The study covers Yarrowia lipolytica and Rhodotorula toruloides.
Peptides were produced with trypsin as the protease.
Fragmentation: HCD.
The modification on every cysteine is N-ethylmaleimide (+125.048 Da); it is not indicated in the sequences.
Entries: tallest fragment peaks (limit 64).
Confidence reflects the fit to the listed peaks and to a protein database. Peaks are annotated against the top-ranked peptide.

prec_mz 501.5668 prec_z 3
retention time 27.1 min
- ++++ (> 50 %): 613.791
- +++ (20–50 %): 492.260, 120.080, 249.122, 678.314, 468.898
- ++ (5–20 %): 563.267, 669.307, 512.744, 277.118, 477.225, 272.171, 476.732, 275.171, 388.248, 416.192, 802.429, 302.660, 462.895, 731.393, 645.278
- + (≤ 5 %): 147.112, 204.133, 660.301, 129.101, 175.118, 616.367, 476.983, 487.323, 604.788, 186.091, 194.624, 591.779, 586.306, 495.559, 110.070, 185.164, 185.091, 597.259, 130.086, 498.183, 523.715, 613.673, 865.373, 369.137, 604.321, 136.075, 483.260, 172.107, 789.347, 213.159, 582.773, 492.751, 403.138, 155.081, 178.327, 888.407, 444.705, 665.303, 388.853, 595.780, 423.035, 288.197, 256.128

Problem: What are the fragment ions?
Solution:
175.118	y1 +R
194.624	y3^2 +GR
604.321	y5 +TD
302.660	y5^2
477.225	y8^2 +AYD
512.744	y9^2 +A
563.267	y10^2 +T
613.791	y11^2 +T
678.314	y12^2 +E
277.118	b2 +FE
586.306	y5-H2O
865.373	y7-NH3
604.788	y11-H2O^2
669.307	y12-H2O^2
249.122	a2
495.559	precursor-H2O^3
120.080	imm(F)
136.075	imm(Y)

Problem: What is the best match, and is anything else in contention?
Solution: FETTAAYDTDGRR, 99%